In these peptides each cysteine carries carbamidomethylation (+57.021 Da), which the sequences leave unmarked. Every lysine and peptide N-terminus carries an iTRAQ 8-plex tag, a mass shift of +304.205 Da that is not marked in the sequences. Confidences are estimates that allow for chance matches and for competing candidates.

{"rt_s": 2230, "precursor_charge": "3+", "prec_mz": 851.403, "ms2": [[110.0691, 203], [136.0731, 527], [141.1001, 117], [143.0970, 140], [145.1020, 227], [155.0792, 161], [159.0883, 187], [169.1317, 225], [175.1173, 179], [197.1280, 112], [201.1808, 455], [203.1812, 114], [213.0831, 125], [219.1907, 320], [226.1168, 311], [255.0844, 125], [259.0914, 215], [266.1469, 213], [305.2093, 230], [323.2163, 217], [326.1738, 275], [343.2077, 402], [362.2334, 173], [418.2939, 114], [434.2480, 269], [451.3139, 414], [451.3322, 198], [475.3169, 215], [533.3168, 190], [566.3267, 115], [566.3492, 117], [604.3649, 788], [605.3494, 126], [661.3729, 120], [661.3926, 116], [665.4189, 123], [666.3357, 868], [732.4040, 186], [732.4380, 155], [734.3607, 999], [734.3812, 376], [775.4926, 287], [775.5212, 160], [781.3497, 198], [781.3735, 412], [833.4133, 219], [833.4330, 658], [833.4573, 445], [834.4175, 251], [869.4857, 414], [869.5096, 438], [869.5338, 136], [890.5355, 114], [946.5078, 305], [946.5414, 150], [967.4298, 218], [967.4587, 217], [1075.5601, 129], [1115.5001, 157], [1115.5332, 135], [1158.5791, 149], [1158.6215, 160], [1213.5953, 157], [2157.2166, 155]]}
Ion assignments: {"y1": 175.12, "y3": 343.21, "y6": 666.34, "y7": 781.35, "y8": 967.43, "y10": 1213.60, "y16 2+": 967.46, "b1": 434.25, "b5": 734.36, "b6": 833.43, "b7": 946.51, "b8": 1075.56, "b9-H2O": 1158.58, "imm. H": 110.07, "imm. Y": 136.07, "intact tag": 305.21}
Likeliest peptide: EGGADVIETYVFWN[Deamidated]GHEPAR
Confidence: near certain
Alternative assignments: none in contention
Modified residues: deamidation on N14; Elemental formula: C108[13C]7H166N29[15N]O36; Calculated mass: 2551.2286 Da; Share of listed intensity explained: 35%; Bonds covered: 12 of 19; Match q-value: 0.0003; Protein: Beta-galactosidase (Ahy_B03g068786, A0A445AAT1); Location: 175-194; Protein's organism: Arachis hypogaea; Precursor neutral mass: 2551.187 Da; Stretches of unproven order: G2-A4, T9-Y10, V11-F12, G15-E17, P18-A19

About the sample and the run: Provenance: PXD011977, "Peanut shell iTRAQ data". Sample source (organism): Arachis hypogaea. The sample: run type: fraction series; material: shell; extract: high-pH reversed-phase peptide fraction; itraq channels: mixed treatment conditions. Enzymatic digestion was performed using trypsin. MS used: TripleTOF 5600.